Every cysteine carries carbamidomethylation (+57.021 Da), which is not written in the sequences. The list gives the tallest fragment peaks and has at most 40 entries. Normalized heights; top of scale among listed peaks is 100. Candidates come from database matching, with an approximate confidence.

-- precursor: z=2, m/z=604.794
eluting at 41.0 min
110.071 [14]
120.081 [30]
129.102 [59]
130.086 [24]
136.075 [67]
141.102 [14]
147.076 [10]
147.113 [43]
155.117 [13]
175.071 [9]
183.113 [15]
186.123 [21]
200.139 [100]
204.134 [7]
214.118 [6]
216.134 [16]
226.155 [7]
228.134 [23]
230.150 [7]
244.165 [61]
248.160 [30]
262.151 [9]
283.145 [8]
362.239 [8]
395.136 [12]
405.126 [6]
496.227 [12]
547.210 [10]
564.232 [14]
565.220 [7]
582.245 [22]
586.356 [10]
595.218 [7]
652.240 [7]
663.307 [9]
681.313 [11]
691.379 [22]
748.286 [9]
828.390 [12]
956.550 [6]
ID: SSDDISCVVVK (prob. 90%)
Formula: C49H85N13O20S; Intensity explained: 22%; Bond coverage: 4 of 10; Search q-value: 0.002; Precursor neutral mass: 1207.573 Da
Interpreted peaks: 129.102 = y1-H2O | 130.086 = y1-NH3 | 147.076 = a2 | 147.113 = y1 | 175.071 = b2 | 405.126 = b4 | 691.379 = y6

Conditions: Conditions of this sample: organism: Glycine max; material: soybean protein isolate; extract: alkaline extraction, acid precipitation, soluble at pH 7.2, ultrafiltration 3 kDa. enzyme=trypsin. The peptide ions were fragmented by HCD; the mass spectrometer was Orbitrap Exploris 480.